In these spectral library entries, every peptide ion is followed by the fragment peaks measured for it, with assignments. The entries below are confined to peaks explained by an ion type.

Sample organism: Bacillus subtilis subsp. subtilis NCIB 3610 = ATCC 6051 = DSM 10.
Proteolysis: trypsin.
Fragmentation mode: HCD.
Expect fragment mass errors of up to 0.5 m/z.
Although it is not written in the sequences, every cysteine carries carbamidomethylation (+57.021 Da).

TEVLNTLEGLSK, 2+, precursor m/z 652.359
203.16,44% a2
216.20,6% y2-H2O
231.15,100% b2
234.22,11% y2
329.21,4% y3-H2O
330.20,37% b3
347.22,4% y3
404.18,20% y4
405.25,3% y4 M+1
425.19,2% b4-H2O
443.12,3% b4
515.21,6% y5-H2O
533.28,15% y5
534.37,2% y5 M+1
646.34,12% y6
647.37,2% y6 M+1
729.35,2% y7-H2O
747.34,16% y7
748.41,3% y7 M+1
843.34,4% y8-H2O
844.37,8% y8-NH3
845.40,2% y8-NH3 M+1
861.37,38% y8
862.47,11% y8 M+1
956.48,3% y9-H2O
974.51,36% y9
975.65,13% y9 M+1
1056.53,4% y10-NH3
1073.58,24% y10
1074.68,12% y10 M+1
Certainty: very strong, 99%

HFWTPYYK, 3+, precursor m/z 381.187
257.19,46% a2
292.16,14% y2-H2O
310.22,91% y2
336.24,18% y5++
443.17,11% a3
453.17,25% b3-H2O
471.16,22% b3
473.17,44% y3
474.24,14% y3 M+1
498.25,100% b7++
570.12,59% y4
571.09,22% y4 M+1
Certainty: very strong, 99%

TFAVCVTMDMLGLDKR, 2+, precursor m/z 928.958
221.12,42% a2
231.14,20% b2-H2O
249.14,71% b2
303.18,88% y2
320.16,100% b3
391.19,49% a4
401.19,17% b4-H2O or y3-NH3
419.17,29% b4
588.24,24% y5
719.92,22% y12++
832.41,39% y7
947.38,26% y8
1078.52,22% y9
1179.53,72% y10
1180.66,33% y10 M+1
Certainty: very strong, 99%

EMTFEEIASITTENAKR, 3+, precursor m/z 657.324
233.06,51% a2
243.07,27% b2-H2O
344.13,31% b3-H2O
445.08,23% y12+++
488.21,86% y4
489.23,24% y4 M+1
491.11,22% b4-H2O
510.57,32% y9++ or b9-H2O++
602.32,33% y11++
617.14,43% y5
667.09,28% y12++
731.44,52% y13++
802.38,21% y7-NH3
819.39,74% y7
820.49,32% y7 M+1
855.44,100% y15++
889.39,42% b16-H2O++
932.37,25% y8
1019.41,30% y9
Certainty: very strong, 99%

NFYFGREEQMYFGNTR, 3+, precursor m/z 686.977
234.13,70% a2
259.15,5% y2-NH3
262.14,18% b2
425.10,16% b3
447.13,21% y4
594.23,33% y5
595.28,7% y5 M+1
744.44,28% y12++
757.34,26% y6
758.38,5% y6 M+1
817.76,39% y13++
888.24,11% y7
889.32,5% y7 M+1
899.45,100% y14++
973.07,6% y15++
1016.49,6% y8
1043.48,5% b8
1171.53,6% b9
Certainty: very strong, 99%

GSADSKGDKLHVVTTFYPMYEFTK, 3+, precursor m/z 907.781
216.10,20% b3
248.14,35% y2
331.17,21% b4
395.18,42% y3
418.11,26% b5
424.16,22% b9++
524.11,34% y4
548.91,75% b11++ or b16+++
598.34,87% b12++
626.16,73% y15+++
648.09,51% b13++
687.28,38% y5
698.53,24% b14++
718.22,19% b8
748.96,21% b15++
915.41,100% y7
916.33,53% y7 M+1
1078.33,35% y8
Certainty: very strong, 99%